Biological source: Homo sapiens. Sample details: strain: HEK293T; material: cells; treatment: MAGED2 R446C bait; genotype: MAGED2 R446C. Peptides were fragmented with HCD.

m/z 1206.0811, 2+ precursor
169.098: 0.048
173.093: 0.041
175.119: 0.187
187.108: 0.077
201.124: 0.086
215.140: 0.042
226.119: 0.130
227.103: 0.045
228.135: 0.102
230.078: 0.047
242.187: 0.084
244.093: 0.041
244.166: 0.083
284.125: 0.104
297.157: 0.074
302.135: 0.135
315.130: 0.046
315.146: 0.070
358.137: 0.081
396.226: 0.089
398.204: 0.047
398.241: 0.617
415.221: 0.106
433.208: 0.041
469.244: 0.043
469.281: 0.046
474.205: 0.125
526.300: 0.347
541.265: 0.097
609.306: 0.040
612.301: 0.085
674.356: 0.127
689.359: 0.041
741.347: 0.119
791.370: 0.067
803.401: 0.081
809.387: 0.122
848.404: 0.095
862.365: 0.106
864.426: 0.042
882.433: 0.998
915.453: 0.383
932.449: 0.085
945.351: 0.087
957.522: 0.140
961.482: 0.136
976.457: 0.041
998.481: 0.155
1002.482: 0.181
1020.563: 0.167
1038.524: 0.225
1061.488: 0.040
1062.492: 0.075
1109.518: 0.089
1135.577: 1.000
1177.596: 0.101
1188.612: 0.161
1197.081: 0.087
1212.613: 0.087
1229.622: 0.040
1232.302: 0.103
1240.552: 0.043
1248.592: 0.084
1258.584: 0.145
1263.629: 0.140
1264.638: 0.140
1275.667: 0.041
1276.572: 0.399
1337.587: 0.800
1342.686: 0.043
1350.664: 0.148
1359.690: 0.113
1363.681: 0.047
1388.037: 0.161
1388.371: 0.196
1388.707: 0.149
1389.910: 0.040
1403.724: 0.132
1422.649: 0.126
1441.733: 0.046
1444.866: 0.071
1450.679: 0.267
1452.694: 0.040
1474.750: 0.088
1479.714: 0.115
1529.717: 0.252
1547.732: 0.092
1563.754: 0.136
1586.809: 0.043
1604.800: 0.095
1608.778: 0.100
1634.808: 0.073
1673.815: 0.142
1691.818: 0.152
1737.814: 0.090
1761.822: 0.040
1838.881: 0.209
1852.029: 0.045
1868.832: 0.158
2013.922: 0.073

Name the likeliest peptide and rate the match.
- ATEIKMEEESGAPGVPSGN[+0.9840]GAPGPK, 0.99

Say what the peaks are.
244.17: y2
398.24: y4
469.28: y5
526.30: y6
882.43: y10
1038.52: y12
1135.58: y13
1263.63: y15
1350.66: y16
1479.71: y17
1608.78: y18
1737.81: y19
1868.83: y20
173.09: b2
302.14: b3
415.22: b4
674.36: b6
803.40: b7
932.45: b8
1061.49: b9
1276.57: b12
1529.72: b15
2013.92: b21
864.43: y10-H2O
1188.61: y14-H2O
284.13: b3-H2O
1258.58: b12-H2O
848.40: b17-H2O²⁺
1197.08: prec-H2O²⁺
169.10: int AP
226.12: int GAP
230.08: int GN[+0.9840]G
242.19: int IK
244.09: int N[+0.9840]GA
1264.64: y15 isotope

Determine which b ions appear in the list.
b2, b3, b4, b6, b7, b8, b9, b12, b15 and b21.

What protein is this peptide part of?
Heterogeneous nuclear ribonucleoprotein M (HNRNPM, P52272), residues 13 to 37.